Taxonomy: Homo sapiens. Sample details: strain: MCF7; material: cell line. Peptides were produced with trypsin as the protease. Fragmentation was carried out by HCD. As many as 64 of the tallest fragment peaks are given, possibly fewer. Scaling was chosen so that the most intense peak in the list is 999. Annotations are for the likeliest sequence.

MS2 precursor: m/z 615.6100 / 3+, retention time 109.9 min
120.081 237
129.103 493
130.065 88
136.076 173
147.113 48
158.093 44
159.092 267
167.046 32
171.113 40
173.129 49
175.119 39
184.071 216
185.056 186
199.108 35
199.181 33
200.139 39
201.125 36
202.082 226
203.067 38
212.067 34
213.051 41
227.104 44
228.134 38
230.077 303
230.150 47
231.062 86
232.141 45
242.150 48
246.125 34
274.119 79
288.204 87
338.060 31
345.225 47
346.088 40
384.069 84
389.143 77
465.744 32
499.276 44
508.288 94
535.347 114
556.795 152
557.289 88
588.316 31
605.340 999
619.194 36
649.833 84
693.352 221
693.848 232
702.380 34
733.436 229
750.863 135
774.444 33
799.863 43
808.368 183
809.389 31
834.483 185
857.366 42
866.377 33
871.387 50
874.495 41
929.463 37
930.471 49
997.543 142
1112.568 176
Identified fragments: 605.34 y5, 230.08 b2, 159.09 immonium W, 693.85 y11^2+ isotope, 733.44 y6, 202.08 a2, 693.35 y11^2+, 185.06 int DS-H2O, 834.48 y7, 808.37 y13^2+, 1112.57 y9, 136.08 immonium Y, 556.80 y9^2+, 997.54 y8, 750.86 y12^2+, 508.29 y4, 231.06 int DN[Deamidated], 649.83 y10^2+, 274.12 int SW, 389.14 int DSW, 230.15 int TK, 345.23 y3, 232.14 y2, 499.28 y8^2+, 158.09 y1-NH3, 799.86 y13-NH3^2+, 857.37 y14-NH3^2+, 213.05 b2-NH3, 171.11 int LG, 346.09 int DN[Deamidated]D, 175.12 y1, 203.07 int DS, 246.13 int SW-CO, 212.07 b2-H2O, 588.32 y5-NH3
Possible sequences:
#1 NDN[Deamidated]DSWDYTKPYLGR (prob. 0.95)
Modified residues: deamidation on N3; Calculated monoisotopic mass: 1843.8013 Da; Precursor mass error: +3.7 ppm; Backbone bonds with an ion: 13 of 14; Source protein: Heterogeneous nuclear ribonucleoprotein L-like (HNRNPLL, Q8WVV9); Location: 252-266; Taxon: Homo sapiens; Order not fixed by the main ion series: N1-D2